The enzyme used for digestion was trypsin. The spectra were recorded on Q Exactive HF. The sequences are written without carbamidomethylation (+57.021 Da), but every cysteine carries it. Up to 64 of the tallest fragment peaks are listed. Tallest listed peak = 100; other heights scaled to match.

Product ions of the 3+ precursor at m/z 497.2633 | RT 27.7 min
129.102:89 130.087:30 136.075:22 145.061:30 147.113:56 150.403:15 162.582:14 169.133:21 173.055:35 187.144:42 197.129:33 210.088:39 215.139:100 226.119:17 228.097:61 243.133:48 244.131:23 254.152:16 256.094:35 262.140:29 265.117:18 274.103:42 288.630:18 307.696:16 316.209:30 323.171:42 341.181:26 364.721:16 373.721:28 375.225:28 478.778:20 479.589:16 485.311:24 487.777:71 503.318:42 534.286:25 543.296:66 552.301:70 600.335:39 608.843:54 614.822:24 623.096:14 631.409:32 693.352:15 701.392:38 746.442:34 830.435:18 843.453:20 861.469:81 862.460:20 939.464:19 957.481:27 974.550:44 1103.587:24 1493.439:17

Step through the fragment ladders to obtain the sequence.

The neutral mass of the precursor (m/z 497.2633, 3+) is 1488.768 Da.

y series from the C-terminal end, starting value H2O + H+ (19.018):
y1 147.113: +128.095 = K
y2 262.140: +115.027 = D
y3 375.225: +113.085 = L/I
y4 503.318: +128.093 = K
y5 631.409: +128.091 = K
y6 746.442: +115.033 = D
y7 861.469: +115.027 = D
y8 974.550: +113.081 = L/I
y9 1103.587: +129.037 = E
Difference between MH+ and the last y ion: 386.19 = a gap (residues unknown)

For the b series, read from the N-terminus and start from a proton (1.007):
b2 173.055: +172.048 = perhaps D + G (order unknown)
b3 274.103: +101.048 = T

From b 274.103, y 1103.587 and the neutral mass: 113.09 = L/I

From these steps alone: {172.048}TLELDDKKLDK. L = Leu or Ile.

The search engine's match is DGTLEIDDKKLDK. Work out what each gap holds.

- DG: calculated 172.048, observed 172.048
Peptide mass: 1488.767 Da (calculated).

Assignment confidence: firm, 99%
Fragment assignments: 129.102 y1-H2O, 130.087 y1-NH3, 145.061 a2, 147.113 y1, 173.055 b2, 187.144 internal TL-CO, 197.129 internal TL-H2O, 215.139 internal TL, 243.133 internal LE, 244.131 y2-H2O, 256.094 b3-H2O, 262.140 y2, 274.103 b3, 307.696 y5-NH3++, 316.209 y5++, 364.721 y6-H2O++, 373.721 y6++, 375.225 y3, 478.778 y8-H2O++, 485.311 y4-H2O, 487.777 y8++, 503.318 y4, 543.296 y9-H2O++, 552.301 y9++, 600.335 y10-NH3++, 608.843 y10++, 614.822 b11++, 631.409 y5, 746.442 y6, 843.453 y7-H2O, 861.469 y7, 974.550 y8, 1103.587 y9